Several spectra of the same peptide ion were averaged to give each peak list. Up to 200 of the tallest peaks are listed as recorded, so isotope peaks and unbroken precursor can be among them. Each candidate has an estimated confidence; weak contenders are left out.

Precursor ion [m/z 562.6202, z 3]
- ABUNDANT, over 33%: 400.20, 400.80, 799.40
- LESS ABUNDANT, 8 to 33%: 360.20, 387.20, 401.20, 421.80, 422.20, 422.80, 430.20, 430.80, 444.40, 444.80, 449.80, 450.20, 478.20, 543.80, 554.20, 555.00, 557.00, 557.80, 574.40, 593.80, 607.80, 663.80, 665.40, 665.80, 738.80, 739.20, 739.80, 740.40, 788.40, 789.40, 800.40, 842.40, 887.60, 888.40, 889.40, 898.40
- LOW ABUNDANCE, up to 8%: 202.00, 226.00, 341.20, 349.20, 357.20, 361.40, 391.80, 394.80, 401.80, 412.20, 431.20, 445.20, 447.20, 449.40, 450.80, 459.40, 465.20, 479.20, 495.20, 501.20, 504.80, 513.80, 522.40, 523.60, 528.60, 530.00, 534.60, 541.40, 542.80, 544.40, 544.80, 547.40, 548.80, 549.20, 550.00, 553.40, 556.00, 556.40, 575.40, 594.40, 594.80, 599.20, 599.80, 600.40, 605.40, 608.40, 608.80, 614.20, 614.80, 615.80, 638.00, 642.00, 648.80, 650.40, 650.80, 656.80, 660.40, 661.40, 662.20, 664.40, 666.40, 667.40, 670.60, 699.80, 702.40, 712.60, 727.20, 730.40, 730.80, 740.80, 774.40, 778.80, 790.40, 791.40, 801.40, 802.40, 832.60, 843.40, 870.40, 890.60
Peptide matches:
1. IIC[Carbamidomethyl]LC[Carbamidomethyl]QVPQDVANR (99%)
Modifications: carbamidomethylation on C3 and carbamidomethylation on C5; Chemical formula: C70H120N22O22S2; Monoisotopic mass: 1684.8389 Da; Share of listed intensity explained: 33%; Backbone bonds with an ion: 8 of 13; Order not fixed by the main ion series: I1-C3, D10-V11, A12-R14
Fragment ions:
ion	m/z
y7++	400.20
y7+	799.40
b7+	887.60
b6+	788.40
y8++	449.80
b7+ isotope	888.40
y3+	360.20
b7++	444.40
y7+ isotope	800.40
y10++	593.80
b6+ isotope	789.40
y5+	574.40
b11++	663.80
b3+	387.20
y8+	898.40
b5+	660.40
y5+ isotope	575.40
y6+	702.40
y3+ isotope	361.40

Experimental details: Species of origin: Danio rerio. Precursors were fragmented using CID. Fragment masses are of low resolution, good to about 0.5 m/z.